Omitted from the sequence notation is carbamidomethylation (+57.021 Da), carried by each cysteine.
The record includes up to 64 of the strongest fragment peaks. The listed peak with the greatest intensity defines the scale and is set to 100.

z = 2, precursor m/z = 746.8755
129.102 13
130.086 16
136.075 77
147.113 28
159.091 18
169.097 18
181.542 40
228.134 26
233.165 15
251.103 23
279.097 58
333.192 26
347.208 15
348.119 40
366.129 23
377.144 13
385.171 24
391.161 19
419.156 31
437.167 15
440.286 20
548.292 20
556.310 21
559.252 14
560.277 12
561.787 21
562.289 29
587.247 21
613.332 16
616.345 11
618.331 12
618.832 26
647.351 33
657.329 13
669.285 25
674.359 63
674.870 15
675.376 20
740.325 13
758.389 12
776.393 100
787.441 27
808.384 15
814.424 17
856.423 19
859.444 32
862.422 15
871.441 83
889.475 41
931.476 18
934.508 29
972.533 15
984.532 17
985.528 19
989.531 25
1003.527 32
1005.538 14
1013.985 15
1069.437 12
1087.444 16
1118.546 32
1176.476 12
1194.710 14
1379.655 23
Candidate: LGGFDNIESGAVWK (confidence 0.99)
Modifications: none; Precursor mass error: +0.4 ppm; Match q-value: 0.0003; From protein: AT-rich interactive domain-containing protein 4B (ARID4B, Q4LE39); Neutral mass: 1491.736 Da; Residues the ladder does not order: S9-V12
Ion assignments:
* 147.113 = y1+
* 333.192 = y2+
* 647.351 = y6+
* 776.393 = y7+
* 889.475 = y8+
* 1003.527 = y9+
* 1118.546 = y10+
* 1379.655 = y13+
* 228.134 = b3+
* 129.102 = y1-H2O+
* 130.086 = y1-NH3+
* 758.389 = y7-H2O+
* 587.247 = b6-NH3+
* 377.144 = internal-FDN
* 159.091 = immonium W

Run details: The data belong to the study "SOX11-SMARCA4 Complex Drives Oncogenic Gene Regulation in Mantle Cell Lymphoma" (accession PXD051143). Sample: Homo sapiens. Experimental condition: strain: JVM2; material: nuclear protein extract; genotype: BioID2-SOX11 fusion; treatment: doxycycline 0.1 ug/mL and biotin 50 uM; time: 24 h; extract: streptavidin pull-down of biotinylated proteins. Proteins were cut into peptides with trypsin. MS/MS on Orbitrap Fusion Lumos, fragmentation by HCD.